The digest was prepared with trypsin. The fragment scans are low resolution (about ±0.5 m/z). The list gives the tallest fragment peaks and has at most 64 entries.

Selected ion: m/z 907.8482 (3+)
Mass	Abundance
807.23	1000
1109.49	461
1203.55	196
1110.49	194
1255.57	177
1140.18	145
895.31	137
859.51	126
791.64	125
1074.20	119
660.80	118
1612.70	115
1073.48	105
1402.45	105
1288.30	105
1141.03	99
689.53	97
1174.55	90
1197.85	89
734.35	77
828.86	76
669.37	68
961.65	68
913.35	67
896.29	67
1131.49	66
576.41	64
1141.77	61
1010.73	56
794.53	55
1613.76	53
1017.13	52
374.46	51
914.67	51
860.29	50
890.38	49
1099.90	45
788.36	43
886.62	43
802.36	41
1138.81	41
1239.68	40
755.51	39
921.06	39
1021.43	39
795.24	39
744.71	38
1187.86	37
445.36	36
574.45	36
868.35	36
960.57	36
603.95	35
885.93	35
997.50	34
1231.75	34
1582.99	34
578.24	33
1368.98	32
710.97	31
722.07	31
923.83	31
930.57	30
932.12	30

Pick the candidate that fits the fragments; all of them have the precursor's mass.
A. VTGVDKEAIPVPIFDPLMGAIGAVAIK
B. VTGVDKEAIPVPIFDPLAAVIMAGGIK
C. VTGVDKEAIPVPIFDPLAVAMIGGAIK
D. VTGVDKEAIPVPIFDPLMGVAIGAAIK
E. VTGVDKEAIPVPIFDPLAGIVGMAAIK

VTGVDKEAIPVPIFDPLAAVIMAGGIK, labeled B. Matches among the b and y ions: 18 for A, 30 for B, 24 for C, 18 for D and 24 for E.

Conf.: confident, 99%
Labelled peaks:
y16^2: 807.23
b11: 1109.49
b24^2: 1203.55
b11+i: 1110.49
y13: 1255.57
b9-18: 895.31
y9: 859.51
b15^2: 791.64
b13^2: 660.80
y16: 1612.70
b21^2: 1073.48
y14: 1402.45
b26^2: 1288.30
y7: 689.53
y19^2: 961.65
b9-18+i: 896.29
y16+i: 1613.76
b20^2: 1017.13
y8: 788.36
b12^2: 603.95
b25^2: 1231.75
y10: 930.57
b18^2: 932.12